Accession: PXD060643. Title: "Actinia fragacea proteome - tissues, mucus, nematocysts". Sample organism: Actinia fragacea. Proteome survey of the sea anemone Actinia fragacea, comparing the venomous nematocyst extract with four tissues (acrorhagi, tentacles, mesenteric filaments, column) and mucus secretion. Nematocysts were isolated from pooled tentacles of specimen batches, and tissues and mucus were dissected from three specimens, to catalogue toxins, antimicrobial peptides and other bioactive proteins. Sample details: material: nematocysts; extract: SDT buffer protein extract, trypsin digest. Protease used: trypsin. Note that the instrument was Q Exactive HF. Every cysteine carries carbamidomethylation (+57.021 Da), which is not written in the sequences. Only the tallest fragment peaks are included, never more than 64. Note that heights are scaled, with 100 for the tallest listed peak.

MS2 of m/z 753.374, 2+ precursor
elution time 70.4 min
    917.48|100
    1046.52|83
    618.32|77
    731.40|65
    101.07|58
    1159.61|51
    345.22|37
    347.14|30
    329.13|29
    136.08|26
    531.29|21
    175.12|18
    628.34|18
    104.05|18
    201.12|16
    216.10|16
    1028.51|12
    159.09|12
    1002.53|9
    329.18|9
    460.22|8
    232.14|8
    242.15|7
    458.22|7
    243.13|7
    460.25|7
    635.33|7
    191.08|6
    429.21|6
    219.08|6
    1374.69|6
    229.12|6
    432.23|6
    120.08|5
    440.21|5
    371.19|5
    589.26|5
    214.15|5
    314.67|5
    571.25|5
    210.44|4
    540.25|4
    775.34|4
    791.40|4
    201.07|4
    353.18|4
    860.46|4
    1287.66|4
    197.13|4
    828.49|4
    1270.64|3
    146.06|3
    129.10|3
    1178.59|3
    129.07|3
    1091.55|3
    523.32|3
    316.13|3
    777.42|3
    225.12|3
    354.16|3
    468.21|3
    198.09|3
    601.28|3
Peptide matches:
1) M(ox)AQLEWLSADLGR [99%]
Mods: oxidation on M1 | Formula: C65H104N18O21S | Explained intensity: 80% | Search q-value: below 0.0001 | From protein: Lysosome-associated membrane glycoprotein 5 (LOC116291686, A0A6P8HQ03) | Observed mass: 1504.733 Da | Stretches of unproven order: M1-A2
Ion assignments:
    917.48|100 y8
    1046.52|83 y9
    618.32|77 y6
    731.40|65 y7
    101.07|58 imm Q
    1159.61|51 y10
    345.22|37 y3
    347.14|30 b3
    329.13|29 b3-H2O
    136.08|26 unknown
    531.29|21 y5
    175.12|18 y1
    628.34|18 unknown
    104.05|18 imm M
    201.12|16 unknown
    216.10|16 unknown
    1028.51|12 y9-H2O
    159.09|12 imm W
    1002.53|9 unknown
    329.18|9 unknown
    460.22|8 b4
    232.14|8 y2
    242.15|7 internal QL
    458.22|7 unknown
    243.13|7 internal LE
    460.25|7 y4
    635.33|7 y11-H2O(2+)
    191.08|6 a2
    429.21|6 internal LEW
    219.08|6 b2
    1374.69|6 unknown
    229.12|6 internal DL
    432.23|6 a4
    120.08|5 unknown
    440.21|5 unknown
    371.19|5 internal QLE
    589.26|5 b5
    214.15|5 internal QL-CO
    314.67|5 unknown
    571.25|5 b5-H2O
    210.44|4 unknown
    540.25|4 unknown
    775.34|4 b6
    791.40|4 unknown
    201.07|4 b2-H2O
    353.18|4 internal QLE-H2O
    860.46|4 unknown
    1287.66|4 y11
    197.13|4 unknown
    828.49|4 unknown
    1270.64|3 y11-NH3
    146.06|3 unknown
    129.10|3 unknown
    1178.59|3 unknown
    129.07|3 unknown
    1091.55|3 unknown
    523.32|3 unknown
    316.13|3 internal EW
    777.42|3 unknown
    225.12|3 internal LE-H2O
    354.16|3 unknown
    468.21|3 unknown
    198.09|3 unknown
    601.28|3 unknown
Another precursor seems to contribute: SLQSWQAVFEGVR/2 at m/z 753.89, with b2 201.12, b3 329.18, y7 777.42, y9 1091.55, y10 1178.59